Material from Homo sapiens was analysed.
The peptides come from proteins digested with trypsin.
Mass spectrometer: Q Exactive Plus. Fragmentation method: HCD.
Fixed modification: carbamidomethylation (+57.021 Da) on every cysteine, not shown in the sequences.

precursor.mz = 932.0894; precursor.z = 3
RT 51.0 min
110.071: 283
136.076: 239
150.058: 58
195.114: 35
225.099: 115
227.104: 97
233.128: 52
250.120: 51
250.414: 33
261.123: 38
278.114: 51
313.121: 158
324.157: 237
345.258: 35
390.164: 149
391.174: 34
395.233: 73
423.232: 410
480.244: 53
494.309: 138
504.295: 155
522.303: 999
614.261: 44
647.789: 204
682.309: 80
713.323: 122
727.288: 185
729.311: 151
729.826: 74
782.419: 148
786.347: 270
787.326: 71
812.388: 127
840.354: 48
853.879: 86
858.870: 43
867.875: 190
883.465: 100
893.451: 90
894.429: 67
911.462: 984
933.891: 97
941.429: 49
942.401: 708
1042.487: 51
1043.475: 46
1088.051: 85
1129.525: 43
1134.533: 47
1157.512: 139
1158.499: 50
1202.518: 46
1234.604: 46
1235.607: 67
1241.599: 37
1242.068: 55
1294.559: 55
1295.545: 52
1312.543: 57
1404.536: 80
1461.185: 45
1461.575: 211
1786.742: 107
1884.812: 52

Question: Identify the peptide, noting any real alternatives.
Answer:
1) HSVVVPYEPPEVGSDCTTIHYNYM (99%)

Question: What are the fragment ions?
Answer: 150.058 y1+, 313.121 y2+, 727.288 y5+, 941.429 y7+, 1461.575 y12+, 1786.742 y15+, 942.401 y16++, 225.099 b2+, 423.232 b4+, 522.303 b5+, 782.419 b7+, 911.462 b8+, 1234.604 b11+, 933.891 y16-NH3++, 504.295 b5-H2O+, 893.451 b8-H2O+, 494.309 a5+, 883.465 a8+, 195.114 int(PP), 227.104 int(EP), 233.128 int(PY-CO), 250.120 int(YN-CO), 261.123 int(PY), 278.114 int(YN), 324.157 int(EPP), 390.164 int(PYE), 480.244 int(PPEVG), 110.071 Imm-H, 136.076 Imm-Y, 1235.607 b11+ 13C